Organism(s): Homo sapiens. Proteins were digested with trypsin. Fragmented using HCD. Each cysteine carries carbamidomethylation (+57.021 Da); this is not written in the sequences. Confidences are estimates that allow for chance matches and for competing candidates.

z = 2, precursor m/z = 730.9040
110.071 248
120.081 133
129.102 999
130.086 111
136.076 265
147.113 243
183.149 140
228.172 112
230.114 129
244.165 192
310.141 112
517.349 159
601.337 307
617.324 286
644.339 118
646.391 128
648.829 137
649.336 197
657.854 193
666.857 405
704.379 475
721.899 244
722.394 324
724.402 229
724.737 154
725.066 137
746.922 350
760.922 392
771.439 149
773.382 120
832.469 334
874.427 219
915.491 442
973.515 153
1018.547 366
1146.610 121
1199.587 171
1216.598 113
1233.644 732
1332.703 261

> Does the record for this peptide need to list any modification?
No modifications to list.

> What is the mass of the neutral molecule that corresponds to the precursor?
1459.793 Da, i.e. (m/z − 1.00728) × 2.

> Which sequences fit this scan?
KVSQWWERLTK
Est. probability: 99%
Also possible: none

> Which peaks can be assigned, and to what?
129.102  y(1)-H2O
130.086  y(1)-NH3
147.113  y(1)
228.172  b(2)
517.349  y(4)
617.324  y(9)(2+)
646.391  y(5)
649.336  b(10)-NH3(2+)
657.854  b(10)(2+)
666.857  y(10)(2+)
721.899  prec-H2O(2+)
722.394  prec-NH3(2+)
832.469  y(6)
1018.547  y(7)
1146.610  y(8)
1233.644  y(9)
1332.703  y(10)

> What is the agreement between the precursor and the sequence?
The calculated m/z comes out at 730.9041, for an error of -0.1 ppm.